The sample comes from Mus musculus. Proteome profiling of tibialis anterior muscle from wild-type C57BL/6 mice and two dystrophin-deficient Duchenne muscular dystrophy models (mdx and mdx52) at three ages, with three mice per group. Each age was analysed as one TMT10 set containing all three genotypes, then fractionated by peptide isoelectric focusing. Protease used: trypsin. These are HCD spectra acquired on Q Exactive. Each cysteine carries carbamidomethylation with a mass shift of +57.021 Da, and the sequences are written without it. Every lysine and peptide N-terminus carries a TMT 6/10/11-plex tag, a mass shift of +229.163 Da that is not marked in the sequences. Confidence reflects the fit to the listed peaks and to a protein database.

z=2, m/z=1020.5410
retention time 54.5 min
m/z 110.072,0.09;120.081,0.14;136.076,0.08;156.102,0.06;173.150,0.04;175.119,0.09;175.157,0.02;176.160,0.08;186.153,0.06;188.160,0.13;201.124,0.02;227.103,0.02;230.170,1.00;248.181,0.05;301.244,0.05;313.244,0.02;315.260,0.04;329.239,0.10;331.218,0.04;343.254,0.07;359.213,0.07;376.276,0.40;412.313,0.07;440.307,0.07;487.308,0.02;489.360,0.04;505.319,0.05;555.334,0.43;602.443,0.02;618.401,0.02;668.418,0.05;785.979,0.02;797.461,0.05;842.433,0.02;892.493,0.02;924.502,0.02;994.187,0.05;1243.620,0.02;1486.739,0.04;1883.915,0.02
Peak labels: imm(F) at 120.081 | whole tag at 230.170 | y1 at 376.276 | a2 at 412.313 | b2 at 440.307 | y2-H2O at 487.308 | y2 at 505.319 | b3 at 555.334 | y3 at 618.401 | b4 at 668.418 | b5 at 797.461 | y9 at 1243.620
Proposed peptides:
  PLDIEFSGSCSLEK (99%)
Formula: C84[13C]8H148N18[15N]2O29S
Bonds covered: 7 of 13
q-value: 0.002
Organism: Mus musculus
Neutral mass: 2039.067 Da
Order not fixed by the main ion series: P1-L2, F6-S11